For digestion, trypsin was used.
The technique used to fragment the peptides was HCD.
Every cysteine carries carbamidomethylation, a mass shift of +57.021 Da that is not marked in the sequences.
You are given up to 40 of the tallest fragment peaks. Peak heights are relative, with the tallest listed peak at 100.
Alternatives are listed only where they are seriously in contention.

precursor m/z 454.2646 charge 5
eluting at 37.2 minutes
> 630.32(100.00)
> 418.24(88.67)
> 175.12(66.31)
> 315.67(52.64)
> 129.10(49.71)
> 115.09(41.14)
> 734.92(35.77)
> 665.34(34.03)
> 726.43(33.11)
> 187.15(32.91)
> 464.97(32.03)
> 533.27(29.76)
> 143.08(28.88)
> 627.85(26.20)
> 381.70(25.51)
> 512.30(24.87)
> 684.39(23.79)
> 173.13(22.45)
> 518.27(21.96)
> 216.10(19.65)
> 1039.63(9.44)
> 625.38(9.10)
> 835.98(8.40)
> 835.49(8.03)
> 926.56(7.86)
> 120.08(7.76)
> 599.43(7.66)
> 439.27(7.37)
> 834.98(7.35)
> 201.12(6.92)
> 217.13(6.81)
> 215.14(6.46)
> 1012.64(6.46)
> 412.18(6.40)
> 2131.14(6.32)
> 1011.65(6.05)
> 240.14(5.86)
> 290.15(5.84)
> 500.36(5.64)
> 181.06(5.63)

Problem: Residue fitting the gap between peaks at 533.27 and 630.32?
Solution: Delta = 97.05; match: proline (P) (residue mass 97.05).

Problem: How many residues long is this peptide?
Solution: Residues: 21.

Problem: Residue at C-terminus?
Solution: Arginine, symbol R.

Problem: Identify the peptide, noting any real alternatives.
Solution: AASQKLTVTIVRAQGLPDKDR - very strong

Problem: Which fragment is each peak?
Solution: 115.09 (a2), 143.08 (b2), 173.13 (int(TV-CO)), 175.12 (y1), 187.15 (int(LT-CO)), 201.12 (int(TV)), 215.14 (int(LT)), 216.10 (int(SQ)), 290.15 (y2), 315.67 (y5(2+)), 418.24 (y3), 533.27 (y4), 627.85 (y11(2+)), 630.32 (y5), 684.39 (y12(2+)), 734.92 (y13(2+)), 834.98 (y15(2+))

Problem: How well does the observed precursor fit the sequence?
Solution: Theoretical m/z 454.2624; mass error +4.8 ppm.

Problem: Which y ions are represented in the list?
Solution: y1, y2, y3, y4, y5, y11, y12, y13 and y15.

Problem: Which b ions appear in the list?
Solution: b2.